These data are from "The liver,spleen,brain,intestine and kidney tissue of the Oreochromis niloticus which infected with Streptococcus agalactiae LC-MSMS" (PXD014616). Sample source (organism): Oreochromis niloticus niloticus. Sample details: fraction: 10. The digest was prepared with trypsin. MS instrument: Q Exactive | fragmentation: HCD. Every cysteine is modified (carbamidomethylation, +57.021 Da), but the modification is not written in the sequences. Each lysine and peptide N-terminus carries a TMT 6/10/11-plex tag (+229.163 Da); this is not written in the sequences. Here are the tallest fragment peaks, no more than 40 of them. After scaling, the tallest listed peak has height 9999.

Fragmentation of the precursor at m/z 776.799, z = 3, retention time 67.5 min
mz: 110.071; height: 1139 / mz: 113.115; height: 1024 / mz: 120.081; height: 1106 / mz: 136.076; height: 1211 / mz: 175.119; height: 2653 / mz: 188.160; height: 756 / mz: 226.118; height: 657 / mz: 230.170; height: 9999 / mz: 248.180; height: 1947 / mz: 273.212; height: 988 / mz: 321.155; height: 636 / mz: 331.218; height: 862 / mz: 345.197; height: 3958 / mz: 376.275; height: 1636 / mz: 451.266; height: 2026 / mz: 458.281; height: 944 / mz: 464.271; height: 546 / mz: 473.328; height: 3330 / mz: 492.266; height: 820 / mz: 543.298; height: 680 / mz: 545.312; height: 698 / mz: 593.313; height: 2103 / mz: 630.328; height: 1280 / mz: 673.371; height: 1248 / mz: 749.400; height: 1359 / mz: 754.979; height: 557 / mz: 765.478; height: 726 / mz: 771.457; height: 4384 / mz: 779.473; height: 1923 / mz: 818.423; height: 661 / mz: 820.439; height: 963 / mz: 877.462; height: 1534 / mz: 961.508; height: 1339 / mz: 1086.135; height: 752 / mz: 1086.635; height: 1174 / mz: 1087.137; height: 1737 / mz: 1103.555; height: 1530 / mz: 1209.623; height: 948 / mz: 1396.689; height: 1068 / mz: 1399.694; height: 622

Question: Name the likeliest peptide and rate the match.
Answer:
#1 DLSQFGPLLKPSNPK (confidence 99%)

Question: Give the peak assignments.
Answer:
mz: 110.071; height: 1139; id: unassigned / mz: 113.115; height: 1024; id: unassigned / mz: 120.081; height: 1106; id: Imm-F / mz: 136.076; height: 1211; id: unassigned / mz: 175.119; height: 2653; id: unassigned / mz: 188.160; height: 756; id: unassigned / mz: 226.118; height: 657; id: unassigned / mz: 230.170; height: 9999; id: tag ion / mz: 248.180; height: 1947; id: unassigned / mz: 273.212; height: 988; id: unassigned / mz: 321.155; height: 636; id: unassigned / mz: 331.218; height: 862; id: unassigned / mz: 345.197; height: 3958; id: b1 / mz: 376.275; height: 1636; id: y1 / mz: 451.266; height: 2026; id: unassigned / mz: 458.281; height: 944; id: b2 / mz: 464.271; height: 546; id: unassigned / mz: 473.328; height: 3330; id: y2 / mz: 492.266; height: 820; id: unassigned / mz: 543.298; height: 680; id: unassigned / mz: 545.312; height: 698; id: b3 / mz: 593.313; height: 2103; id: unassigned / mz: 630.328; height: 1280; id: unassigned / mz: 673.371; height: 1248; id: b4 / mz: 749.400; height: 1359; id: unassigned / mz: 754.979; height: 557; id: y10^2 / mz: 765.478; height: 726; id: unassigned / mz: 771.457; height: 4384; id: y5 / mz: 779.473; height: 1923; id: b10^2 / mz: 818.423; height: 661; id: unassigned / mz: 820.439; height: 963; id: b5 / mz: 877.462; height: 1534; id: b6 / mz: 961.508; height: 1339; id: unassigned / mz: 1086.135; height: 752; id: unassigned / mz: 1086.635; height: 1174; id: unassigned / mz: 1087.137; height: 1737; id: unassigned / mz: 1103.555; height: 1530; id: unassigned / mz: 1209.623; height: 948; id: unassigned / mz: 1396.689; height: 1068; id: unassigned / mz: 1399.694; height: 622; id: unassigned

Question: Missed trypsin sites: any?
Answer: Missed sites: 0.

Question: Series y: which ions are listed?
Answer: y1, y2, y5 and y10.